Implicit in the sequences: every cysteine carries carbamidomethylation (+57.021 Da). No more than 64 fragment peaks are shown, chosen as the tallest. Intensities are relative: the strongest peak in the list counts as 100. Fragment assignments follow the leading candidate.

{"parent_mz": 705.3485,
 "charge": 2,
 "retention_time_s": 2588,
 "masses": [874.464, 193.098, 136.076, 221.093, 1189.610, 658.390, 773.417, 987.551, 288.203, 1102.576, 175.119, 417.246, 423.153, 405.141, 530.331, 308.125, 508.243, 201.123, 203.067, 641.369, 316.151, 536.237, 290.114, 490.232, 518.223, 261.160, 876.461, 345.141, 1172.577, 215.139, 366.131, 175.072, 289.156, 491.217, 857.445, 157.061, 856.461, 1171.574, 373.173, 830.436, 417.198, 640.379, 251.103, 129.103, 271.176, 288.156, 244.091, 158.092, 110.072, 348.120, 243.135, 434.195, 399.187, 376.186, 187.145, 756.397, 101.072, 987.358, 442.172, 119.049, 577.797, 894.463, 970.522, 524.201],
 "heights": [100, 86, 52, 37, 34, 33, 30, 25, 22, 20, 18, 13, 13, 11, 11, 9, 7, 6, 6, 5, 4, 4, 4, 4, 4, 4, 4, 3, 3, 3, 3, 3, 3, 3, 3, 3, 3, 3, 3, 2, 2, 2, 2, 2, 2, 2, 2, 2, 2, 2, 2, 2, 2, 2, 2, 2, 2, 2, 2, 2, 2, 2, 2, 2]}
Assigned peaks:
* 874.464 = y7+
* 193.098 = a2+
* 136.076 = Y immonium
* 221.093 = b2+
* 1189.610 = y10+
* 658.390 = y5+
* 773.417 = y6+
* 987.551 = y8+
* 288.203 = y2+
* 1102.576 = y9+
* 175.119 = y1+
* 417.246 = y3+
* 423.153 = b4+
* 405.141 = b4-H2O+
* 530.331 = y4+
* 308.125 = b3+
* 508.243 = a5+
* 203.067 = int(SD)
* 641.369 = y5-NH3+
* 316.151 = int(SDI)
* 536.237 = b5+
* 290.114 = b3-H2O+
* 518.223 = b5-H2O+
* 345.141 = int(TDQ)
* 1172.577 = y10-NH3+
* 215.139 = int(IT)
* 366.131 = int(YSD)
* 175.072 = int(SD-CO)
* 857.445 = y7-NH3+
* 856.461 = y7-H2O+
* 417.198 = int(SDIT)
* 640.379 = y5-H2O+
* 251.103 = int(YS)
* 271.176 = y2-NH3+
* 244.091 = int(DQ)
* 158.092 = y1-NH3+
* 348.120 = int(YSD-H2O)
* 243.135 = int(IE)
* 187.145 = int(IT-CO)
* 756.397 = y6-NH3+
* 101.072 = Q immonium
* 970.522 = y8-NH3+
Putative IDs: {"GYSDITDQIELR": 0.99}
Mods: none
Molecular formula: C60H96N16O23
Calculated monoisotopic mass: 1408.6834 Da
Error: -0.7 ppm
Intensity explained: 91%
Bonds covered: 10 of 11
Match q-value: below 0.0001
From protein: Thioredoxin (FUG_LOCUS257801, A0A2H3GE70)
Species: Gibberella zeae
Measured neutral mass: 1408.682 Da
Residues whose order the peaks leave open: G1-Y2

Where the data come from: The sample material stems from Fusarium graminearum. The study characterises heat shock-induced stress granule-like structures in the wheat pathogen Fusarium graminearum, using purification followed by RNA-seq and proteomics. Proteins in the stress granule-enriched fraction were compared with whole-cell lysate under heat shock to find putative stress granule components, such as the mRNA export factor FgYra1. Sample details: extract: stress granule-enriched fraction. Proteins were subjected to digestion with trypsin. These spectra were measured on Q Exactive.